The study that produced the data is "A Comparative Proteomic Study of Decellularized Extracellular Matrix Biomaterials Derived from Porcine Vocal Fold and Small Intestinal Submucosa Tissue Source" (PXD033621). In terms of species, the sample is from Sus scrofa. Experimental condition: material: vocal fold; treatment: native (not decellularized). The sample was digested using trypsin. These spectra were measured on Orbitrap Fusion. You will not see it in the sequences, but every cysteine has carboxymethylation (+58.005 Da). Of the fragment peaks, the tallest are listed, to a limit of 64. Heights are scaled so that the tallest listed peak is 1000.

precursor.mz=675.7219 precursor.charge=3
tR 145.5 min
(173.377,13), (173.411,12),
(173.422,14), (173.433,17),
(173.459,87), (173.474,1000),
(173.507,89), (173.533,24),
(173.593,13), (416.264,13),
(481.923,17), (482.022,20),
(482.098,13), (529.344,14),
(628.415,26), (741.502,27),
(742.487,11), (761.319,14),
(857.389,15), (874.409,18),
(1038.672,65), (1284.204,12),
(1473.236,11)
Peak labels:
y3: 416.264
y4: 529.344
y5: 628.415
y6: 741.502
y9: 1038.672
b7: 761.319
b8: 874.409
b8-NH3: 857.389
Top hit: FGAQNENLLPSILVLLQR (0.90)
Monoisotopic mass: 2024.1419 Da | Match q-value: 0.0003 | Measured neutral mass: 2024.144 Da